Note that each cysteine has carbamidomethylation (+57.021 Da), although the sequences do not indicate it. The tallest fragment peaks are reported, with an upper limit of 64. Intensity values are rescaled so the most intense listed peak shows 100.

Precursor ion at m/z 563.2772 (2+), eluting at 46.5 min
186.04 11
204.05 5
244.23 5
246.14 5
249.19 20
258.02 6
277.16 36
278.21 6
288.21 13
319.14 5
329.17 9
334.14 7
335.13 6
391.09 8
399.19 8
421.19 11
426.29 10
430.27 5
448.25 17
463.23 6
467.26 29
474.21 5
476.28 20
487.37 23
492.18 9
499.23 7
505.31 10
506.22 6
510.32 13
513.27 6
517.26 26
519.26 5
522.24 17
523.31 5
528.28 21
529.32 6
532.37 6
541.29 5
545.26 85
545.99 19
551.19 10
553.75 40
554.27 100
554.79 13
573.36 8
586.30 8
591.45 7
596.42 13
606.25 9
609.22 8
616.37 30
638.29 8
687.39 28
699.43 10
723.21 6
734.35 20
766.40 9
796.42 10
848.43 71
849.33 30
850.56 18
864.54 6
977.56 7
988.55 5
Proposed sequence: SSTYAVNDLR - very strong
PTMs: none
Calculated mass: 1124.5462 Da
Error: -5.6 ppm
Explained intensity: 27%
Bond coverage: 6 of 9
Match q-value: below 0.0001
Precursor neutral mass: 1124.540 Da
Peaks accounted for:
| m/z | ion |
|---|---|
| 554.27 | prec-H2O++ |
| 616.37 | y5 |
| 687.39 | y6 |
| 517.26 | y4 |
| 476.28 | y8++ |
| 288.21 | y2 |
| 510.32 | b5 |
| 421.19 | b4-H2O |
| 492.18 | b5-H2O |
| 609.22 | b6 |
| 499.23 | y4-H2O |
| 723.21 | b7 |

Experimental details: The biological material was derived from Prymnesium parvum. The sample: strain: 12B1; material: lyophilized cell pellet; extract: tryptic peptides (urea/SDS lysate). Proteolysis was carried out with trypsin. MS/MS on Orbitrap Fusion, fragmentation by CID. Expect fragment mass errors of up to 0.5 m/z.